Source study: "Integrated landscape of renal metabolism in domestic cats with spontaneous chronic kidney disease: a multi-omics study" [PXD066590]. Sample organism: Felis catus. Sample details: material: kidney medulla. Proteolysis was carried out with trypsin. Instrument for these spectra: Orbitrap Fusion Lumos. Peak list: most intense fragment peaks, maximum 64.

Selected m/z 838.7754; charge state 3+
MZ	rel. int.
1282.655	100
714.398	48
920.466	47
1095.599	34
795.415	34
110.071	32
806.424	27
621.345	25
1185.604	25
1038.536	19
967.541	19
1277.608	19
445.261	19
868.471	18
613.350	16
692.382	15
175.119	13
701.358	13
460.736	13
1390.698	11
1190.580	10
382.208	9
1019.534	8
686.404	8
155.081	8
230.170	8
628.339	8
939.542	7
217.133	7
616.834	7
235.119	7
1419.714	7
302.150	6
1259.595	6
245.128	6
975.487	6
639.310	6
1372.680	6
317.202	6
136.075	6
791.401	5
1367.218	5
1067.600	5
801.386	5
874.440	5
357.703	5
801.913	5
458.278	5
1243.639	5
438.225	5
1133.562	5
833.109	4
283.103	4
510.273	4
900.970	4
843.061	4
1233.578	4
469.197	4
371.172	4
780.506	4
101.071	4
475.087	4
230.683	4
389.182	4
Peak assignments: 101.071 is immonium Q | 110.071 is immonium H | 136.075 is immonium Y | 155.081 is PG internal | 175.119 is y1 | 217.133 is PF-CO internal | 230.170 is tag ion | 235.119 is HP internal | 245.128 is PF internal | 302.150 is PFG internal | 317.202 is b1 | 382.208 is PGVQ internal | 389.182 is PFGS internal | 445.261 is b2 | 613.350 is b4 | 616.834 is b10(2+) | 686.404 is a5 | 701.358 is y13-H2O(2+) | 714.398 is b5 | 795.415 is y7 | 801.913 is b14-H2O(2+) | 868.471 is b7 | 900.970 is y17(2+) | 939.542 is a8 | 967.541 is b8 | 1038.536 is y10 | 1067.600 is a9 | 1095.599 is b9 | 1185.604 is y11 | 1282.655 is y12 | 1419.714 is y13
Rank 1: (+229.16)-SQPATPGVQHPFGSVPFGYGVR
Estimated confidence: confident
Modifications: a TMT 6/10/11-plex tag on the N-terminus
Chemical formula: C113[13C]4H173N30[15N]O31
Calculated monoisotopic mass: 2513.3018 Da
Precursor error: +1.0 ppm
Intensity explained: 64%
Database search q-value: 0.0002
Source protein: Cytochrome P450 family 27 subfamily A member 1 (CYP27A1, A0ABI7YWZ8)
Protein positions: 457-478
Taxon: Felis catus
Order not shown by the fragments: P3-A4, P6-G7, G13-V15, P16-V21